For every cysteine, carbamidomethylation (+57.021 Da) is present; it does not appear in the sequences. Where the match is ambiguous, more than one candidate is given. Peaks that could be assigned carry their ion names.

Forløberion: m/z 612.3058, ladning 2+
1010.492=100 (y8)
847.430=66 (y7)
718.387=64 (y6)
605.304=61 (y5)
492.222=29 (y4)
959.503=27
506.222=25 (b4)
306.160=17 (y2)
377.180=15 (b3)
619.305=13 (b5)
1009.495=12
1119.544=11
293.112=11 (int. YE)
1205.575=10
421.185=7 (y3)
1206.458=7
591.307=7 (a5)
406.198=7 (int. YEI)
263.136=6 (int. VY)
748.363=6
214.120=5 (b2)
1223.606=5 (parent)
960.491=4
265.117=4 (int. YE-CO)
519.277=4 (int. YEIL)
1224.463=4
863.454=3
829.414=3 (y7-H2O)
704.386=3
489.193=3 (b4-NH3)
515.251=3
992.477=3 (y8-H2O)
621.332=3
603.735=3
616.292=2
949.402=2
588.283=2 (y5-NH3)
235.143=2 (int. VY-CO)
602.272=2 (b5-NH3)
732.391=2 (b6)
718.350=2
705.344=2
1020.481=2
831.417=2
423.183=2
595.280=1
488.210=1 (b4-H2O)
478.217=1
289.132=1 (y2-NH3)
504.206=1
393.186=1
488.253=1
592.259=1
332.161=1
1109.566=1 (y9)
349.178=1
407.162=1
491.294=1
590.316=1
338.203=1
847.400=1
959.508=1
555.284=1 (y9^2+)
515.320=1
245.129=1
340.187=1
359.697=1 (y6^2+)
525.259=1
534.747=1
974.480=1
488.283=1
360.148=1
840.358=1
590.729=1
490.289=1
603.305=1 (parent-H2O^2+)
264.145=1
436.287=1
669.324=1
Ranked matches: {"NVYEILADMR": 0.99}
PTMs: none | Calculated monoisotopic mass: 1222.6016 Da | Precursor mass error: -3.7 ppm | Cleavages seen: 8 of 9 | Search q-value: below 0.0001 | Protein's organism: Akkermansia muciniphila | Measured neutral mass: 1222.597 Da | Stretches of unproven order: M9-R10

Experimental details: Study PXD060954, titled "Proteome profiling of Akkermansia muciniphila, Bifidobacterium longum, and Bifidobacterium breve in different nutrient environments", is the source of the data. Material from Akkermansia muciniphila ATCC BAA-835 was analysed. Sample details: strain: ATCC BAA-835; treatment: monoculture; medium: BHI base medium; material: cell pellet; time: 24 h. Digestion: trypsin. Instrument used: timsTOF Pro.